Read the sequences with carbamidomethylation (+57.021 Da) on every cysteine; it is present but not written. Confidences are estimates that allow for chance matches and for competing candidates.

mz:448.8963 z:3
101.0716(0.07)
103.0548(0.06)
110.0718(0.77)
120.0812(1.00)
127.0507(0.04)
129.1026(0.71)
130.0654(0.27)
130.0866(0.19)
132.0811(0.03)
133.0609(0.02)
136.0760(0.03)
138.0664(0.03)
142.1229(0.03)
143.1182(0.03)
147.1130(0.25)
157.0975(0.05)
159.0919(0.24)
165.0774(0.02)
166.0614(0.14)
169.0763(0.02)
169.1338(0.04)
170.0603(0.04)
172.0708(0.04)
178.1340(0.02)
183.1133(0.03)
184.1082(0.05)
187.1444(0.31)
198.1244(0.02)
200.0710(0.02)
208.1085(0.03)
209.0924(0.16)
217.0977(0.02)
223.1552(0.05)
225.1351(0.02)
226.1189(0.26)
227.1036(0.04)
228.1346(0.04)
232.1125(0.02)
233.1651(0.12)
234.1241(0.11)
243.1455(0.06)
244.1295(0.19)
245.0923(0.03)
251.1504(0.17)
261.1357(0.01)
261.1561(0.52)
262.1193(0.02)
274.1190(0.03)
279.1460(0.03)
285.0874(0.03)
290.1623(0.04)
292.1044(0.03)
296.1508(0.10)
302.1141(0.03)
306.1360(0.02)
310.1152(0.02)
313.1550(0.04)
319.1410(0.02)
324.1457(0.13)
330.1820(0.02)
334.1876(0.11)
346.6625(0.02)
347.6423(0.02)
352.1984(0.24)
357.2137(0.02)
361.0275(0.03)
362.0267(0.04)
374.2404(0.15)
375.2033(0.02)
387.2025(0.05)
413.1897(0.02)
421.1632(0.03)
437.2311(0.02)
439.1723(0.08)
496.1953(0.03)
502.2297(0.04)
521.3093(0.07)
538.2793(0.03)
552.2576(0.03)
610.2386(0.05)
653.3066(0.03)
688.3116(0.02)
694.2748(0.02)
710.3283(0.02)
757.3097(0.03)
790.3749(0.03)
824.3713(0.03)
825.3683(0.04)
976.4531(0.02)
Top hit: TIHWDGNFINK - 99%
Mods: none; Elemental formula: C62H89N17O17; Theoretical neutral mass: 1343.6622 Da; Explained intensity: 71%; Bonds covered: 8 of 10
Marked peaks: 120.0812 [F immonium], 110.0718 [H immonium], 129.1026 [y_1-18], 261.1561 [y_2], 187.1444 [a_2], 147.1130 [y_1], 159.0919 [W immonium], 352.1984 [b_3], 130.0866 [y_1-17], 244.1295 [y_2-17], 251.1504 [IH internal], 374.2404 [y_3], 324.1457 [HW internal], 234.1241 [NF-28 internal], 334.1876 [b_3-18], 296.1508 [HW-28 internal], 439.1723 [HWD internal], 521.3093 [y_4], 243.1455 [y_2-18], 223.1552 [IH-28 internal], 228.1346 [IN internal], 172.0708 [GN internal], 824.3713 [b_7], 274.1190 [WD-28 internal], 496.1953 [HWDG internal], 790.3749 [y_7-17], 552.2576 [IHWD internal], 302.1141 [WD internal], 538.2793 [b_4], 653.3066 [b_5], 710.3283 [b_6], 437.2311 [IHW internal], 319.1410 [GNF internal], 346.6625 [b_6-18^2], 976.4531 [y_8-17], 262.1193 [NF internal], 375.2033 [NFI internal], 357.2137 [y_3-17]

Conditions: Proteins were cut into peptides with trypsin. The mass spectrometer used for acquisition was Q Exactive.